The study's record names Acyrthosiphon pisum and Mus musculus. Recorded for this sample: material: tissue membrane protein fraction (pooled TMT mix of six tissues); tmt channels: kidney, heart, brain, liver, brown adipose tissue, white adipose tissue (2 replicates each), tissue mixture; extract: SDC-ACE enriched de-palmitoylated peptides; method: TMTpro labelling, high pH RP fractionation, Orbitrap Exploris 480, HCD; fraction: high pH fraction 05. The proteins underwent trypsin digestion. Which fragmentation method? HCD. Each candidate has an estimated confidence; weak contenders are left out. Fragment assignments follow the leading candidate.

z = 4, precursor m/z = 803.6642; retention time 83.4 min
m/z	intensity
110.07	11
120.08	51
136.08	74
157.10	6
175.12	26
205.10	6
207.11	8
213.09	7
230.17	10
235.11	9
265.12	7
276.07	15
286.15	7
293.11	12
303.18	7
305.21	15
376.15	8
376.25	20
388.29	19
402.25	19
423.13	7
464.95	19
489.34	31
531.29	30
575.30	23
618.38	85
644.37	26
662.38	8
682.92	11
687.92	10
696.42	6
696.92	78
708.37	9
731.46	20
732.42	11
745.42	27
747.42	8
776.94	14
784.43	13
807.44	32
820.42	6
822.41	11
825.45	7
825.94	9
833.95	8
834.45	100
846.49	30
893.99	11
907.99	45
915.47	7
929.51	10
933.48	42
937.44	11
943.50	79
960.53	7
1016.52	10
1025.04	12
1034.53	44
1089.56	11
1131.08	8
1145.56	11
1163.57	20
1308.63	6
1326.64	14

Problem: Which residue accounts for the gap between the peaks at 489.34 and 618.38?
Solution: Subtraction gives 129.04, which matches the residue mass of glutamate (E) (129.04).

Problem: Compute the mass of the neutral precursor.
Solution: Taking the proton mass 1.00728 off the m/z and then multiplying by 4 gives 3210.628 Da.

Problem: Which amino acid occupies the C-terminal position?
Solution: R (arginine).

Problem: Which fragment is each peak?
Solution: immonium F at 120.08 | immonium Y at 136.08 | y1 at 175.12 | AY-CO internal at 207.11 | AY internal at 235.11 | YE-CO internal at 265.12 | C(+57.02)D internal at 276.07 | y2-NH3 at 286.15 | YE internal at 293.11 | y2 at 303.18 | intact tag at 305.21 | b1 at 376.25 | y3 at 402.25 | C(+57.02)DF internal at 423.13 | b2 at 489.34 | y4 at 531.29 | b3 at 618.38 | y5 at 644.37 | DNK(+304.21) internal at 662.38 | b7-H2O^2 at 687.92 | b7^2 at 696.92 | K(+304.21)C(+57.02)D internal at 708.37 | b4 at 731.46 | y6 at 745.42 | b8^2 at 776.94 | y7-H2O at 784.43 | DNK(+304.21)C(+57.02) internal at 822.41 | b9-H2O^2 at 825.45 | b9-NH3^2 at 825.94 | b9^2 at 834.45 | b5 at 846.49 | b10^2 at 907.99 | y8-H2O at 915.47 | y8 at 933.48 | b11^2 at 943.50 | b6 at 960.53 | y9-H2O at 1016.52 | b12^2 at 1025.04 | y9 at 1034.53 | b13^2 at 1089.56 | b14-H2O^2 at 1131.08 | y10-H2O at 1145.56 | y10 at 1163.57 | y11-H2O at 1308.63 | y11 at 1326.64

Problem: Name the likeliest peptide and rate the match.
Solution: (+304.21)-AIEIDNK(+304.21)C(+57.02)DFAYETMGTIEVQR [firm]